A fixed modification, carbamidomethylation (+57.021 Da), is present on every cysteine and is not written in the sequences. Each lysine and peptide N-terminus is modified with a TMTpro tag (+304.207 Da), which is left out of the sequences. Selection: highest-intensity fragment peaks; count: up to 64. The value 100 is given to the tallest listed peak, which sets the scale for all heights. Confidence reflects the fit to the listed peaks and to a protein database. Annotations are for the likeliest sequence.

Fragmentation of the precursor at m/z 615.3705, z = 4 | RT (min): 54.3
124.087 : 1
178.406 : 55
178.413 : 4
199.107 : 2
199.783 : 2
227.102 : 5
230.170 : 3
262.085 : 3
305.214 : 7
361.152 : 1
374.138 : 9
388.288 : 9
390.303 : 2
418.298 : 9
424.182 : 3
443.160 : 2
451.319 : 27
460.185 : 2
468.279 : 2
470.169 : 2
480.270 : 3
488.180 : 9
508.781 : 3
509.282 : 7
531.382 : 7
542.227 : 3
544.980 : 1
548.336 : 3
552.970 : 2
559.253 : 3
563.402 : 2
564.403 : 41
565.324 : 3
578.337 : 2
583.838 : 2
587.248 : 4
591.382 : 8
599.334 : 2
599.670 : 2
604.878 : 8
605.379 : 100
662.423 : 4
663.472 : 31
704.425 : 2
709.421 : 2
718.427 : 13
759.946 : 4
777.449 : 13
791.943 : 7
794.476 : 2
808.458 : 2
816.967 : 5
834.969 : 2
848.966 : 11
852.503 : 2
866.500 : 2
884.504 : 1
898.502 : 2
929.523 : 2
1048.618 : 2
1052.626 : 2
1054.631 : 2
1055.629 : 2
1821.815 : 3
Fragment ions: internal-PE-CO at 199.107 | internal-PE at 227.102 | internal-M[+15.9949]N at 262.085 | intact tag at 305.214 | internal-M[+15.9949]NV at 361.152 | internal-PEM[+15.9949] at 374.138 | a1 at 390.303 | b1 at 418.298 | y1 at 451.319 | internal-PEM[+15.9949]N at 488.180 | b2 at 531.382 | internal-DK at 548.336 | y2 at 564.403 | internal-PEM[+15.9949]NV at 587.248 | b5^2 at 605.379 | b3 at 662.423 | y3 at 663.472 | b7-H2O^2 at 709.421 | b7^2 at 718.427 | b4 at 777.449 | b8^2 at 791.943 | b9^2 at 848.966 | b10^2 at 898.502
Proposed sequence: ILMDKPEM[+15.9949]NVVLK, 99%
Modifications: oxidation on M8 | Molecular formula: C92[13C]21H195N19[15N]6O29S2 | Monoisotopic mass: 2457.4521 Da | Precursor mass error: +0.3 ppm | Matched intensity: 65% | Protein's organism: Homo sapiens | Observed mass: 2457.453 Da | Residues the ladder does not order: P6-E7

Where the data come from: The specimen is from Homo sapiens. Enzyme: trypsin. Setup: Orbitrap Fusion Lumos, HCD.